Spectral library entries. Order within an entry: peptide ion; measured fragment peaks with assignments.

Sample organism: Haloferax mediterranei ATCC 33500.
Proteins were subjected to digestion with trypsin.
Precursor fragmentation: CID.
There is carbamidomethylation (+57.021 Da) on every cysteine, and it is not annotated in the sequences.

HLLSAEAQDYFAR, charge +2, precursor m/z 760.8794
70.06|21.2
84.04|10.4
110.07|39.8 H immonium
111.08|12.8
120.08|15.1 F immonium
158.09|6.5 y_1-NH3
177.11|11.5
183.15|27.2
207.11|18.7
211.14|7.3
223.15|27.1 a_2
243.11|12.3
251.15|100.0 b_2
252.15|13.3
258.14|5.5
272.15|7.0
276.17|7.5
301.20|9.2
315.15|8.1
346.22|29.5 b_3-H2O
364.24|22.6 b_3
365.23|6.4
382.22|6.3
417.24|10.3
540.27|9.5
556.28|10.3 y_4
557.36|5.5
594.81|7.6
604.30|31.9
617.28|9.5
622.09|5.5
626.26|17.0
643.33|68.9
643.82|93.2
645.87|5.9
651.33|8.6 b_6
654.35|12.7
687.33|15.9
691.30|8.8
717.38|13.2
724.82|6.3
751.89|12.5
752.35|9.1 p-NH3++
759.13|10.6
775.38|6.7
780.33|8.9
781.39|9.4
788.42|9.9
804.34|6.4
842.09|6.8
850.43|8.3 b_8
886.42|7.6
950.98|11.7
999.44|5.7 y_8
1000.44|10.8
1018.48|6.6
1075.51|18.4
1076.49|9.8
1157.53|16.8 y_10
1158.50|9.7
1159.51|12.9
1270.60|26.9 y_11
1286.63|10.4
1383.68|8.5 y_12
Conf.: 0.99